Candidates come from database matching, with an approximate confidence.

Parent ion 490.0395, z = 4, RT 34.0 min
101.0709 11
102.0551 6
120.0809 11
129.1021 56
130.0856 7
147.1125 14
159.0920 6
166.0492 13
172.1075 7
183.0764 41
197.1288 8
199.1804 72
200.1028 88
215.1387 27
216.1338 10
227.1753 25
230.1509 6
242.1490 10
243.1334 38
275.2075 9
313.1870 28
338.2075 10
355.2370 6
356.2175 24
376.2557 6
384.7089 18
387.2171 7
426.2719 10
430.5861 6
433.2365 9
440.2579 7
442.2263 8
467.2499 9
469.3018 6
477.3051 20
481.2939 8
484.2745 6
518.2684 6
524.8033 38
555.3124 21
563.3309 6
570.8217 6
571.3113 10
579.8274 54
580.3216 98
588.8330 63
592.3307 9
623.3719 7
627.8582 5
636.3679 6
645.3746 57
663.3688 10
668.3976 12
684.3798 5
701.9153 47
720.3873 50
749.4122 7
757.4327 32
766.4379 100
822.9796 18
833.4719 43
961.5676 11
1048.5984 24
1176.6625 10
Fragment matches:
147.11 y1
275.21 y2
376.26 y3
477.31 y4
592.33 y5
663.37 y6
720.39 y7
833.47 y8
961.57 y9
1048.60 y10
524.80 y10²⁺
1176.66 y11
588.83 y11²⁺
645.37 y12²⁺
430.59 y12³⁺
701.92 y13²⁺
766.44 y14²⁺
822.98 y15²⁺
200.10 b2
313.19 b3
426.27 b4
555.31 b5
668.40 b6
129.10 y1-H2O
130.09 y1-NH3
230.15 y4-H2O²⁺
579.83 y11-H2O²⁺
580.32 y11-NH3²⁺
636.37 y12-H2O²⁺
757.43 y14-H2O²⁺
183.08 b2-NH3
172.11 a2
199.18 LI-CO internal
215.14 IE-CO internal
216.13 SK internal
227.18 LI internal
242.15 QL internal
243.13 IE internal
338.21 LIE-H2O internal
355.24 QLI internal
356.22 LIE internal
469.30 LIEL internal
484.27 QLIE internal
101.07 imm. Q
102.06 imm. E
First choice: AQLIELIQSKLGADTTKK (confidence 99%)
Chemical formula: C86H153N23O28; Theoretical neutral mass: 1956.1255 Da; Intensity explained: 89%; Cleavages seen: 16 of 17; Protein: Histone family protein DNA-binding protein (Amuc_1896, B2UNJ4); Taxon: Akkermansia muciniphila; Measured neutral mass: 1956.129 Da; Order not shown by the fragments: A1-Q2

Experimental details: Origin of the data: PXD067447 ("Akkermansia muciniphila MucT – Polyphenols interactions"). Sample species: Akkermansia muciniphila ATCC BAA-835. Recorded for this sample: strain: MucT (ATCC BAA-835); material: cells; medium: basal medium; treatment: vehicle control; time: 21 h. Enzyme: trypsin. The measurements used Orbitrap Exploris 480 as the mass spectrometer and HCD for fragmentation.